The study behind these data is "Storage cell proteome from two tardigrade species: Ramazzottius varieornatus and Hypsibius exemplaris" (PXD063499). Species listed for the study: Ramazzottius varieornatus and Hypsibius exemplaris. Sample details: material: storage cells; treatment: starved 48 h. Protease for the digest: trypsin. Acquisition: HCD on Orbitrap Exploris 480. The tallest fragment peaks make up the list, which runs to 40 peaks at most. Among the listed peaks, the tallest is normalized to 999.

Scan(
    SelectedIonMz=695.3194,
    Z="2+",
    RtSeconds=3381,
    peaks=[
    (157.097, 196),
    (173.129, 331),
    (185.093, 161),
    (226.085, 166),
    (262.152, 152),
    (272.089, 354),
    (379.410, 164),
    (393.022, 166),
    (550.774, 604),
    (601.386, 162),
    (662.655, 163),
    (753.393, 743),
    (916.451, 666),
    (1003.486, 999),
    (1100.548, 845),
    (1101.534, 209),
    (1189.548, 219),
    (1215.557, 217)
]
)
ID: SSDPSYTQYVSR [almost certain, 99%]
Modifications: none; Chemical formula: C59H88N16O23; Calculated monoisotopic mass: 1388.6208 Da; Error: +2.5 ppm; Intensity explained: 76%; Bond coverage: 6 of 11; Protein match: Beta-galactosidase (BV898_14856, A0A9X6NAA4); Protein positions: 144-155; Precursor neutral mass: 1388.624 Da; Order taken from the database: T7-V10, S11-R12
Ion assignments:
ion	m/z
int. PS-CO	157.097
int. PS	185.093
y2+	262.152
b3-H2O+	272.089
y9++	550.774
y6+	753.393
y7+	916.451
y8+	1003.486
y9+	1100.548
y10+	1215.557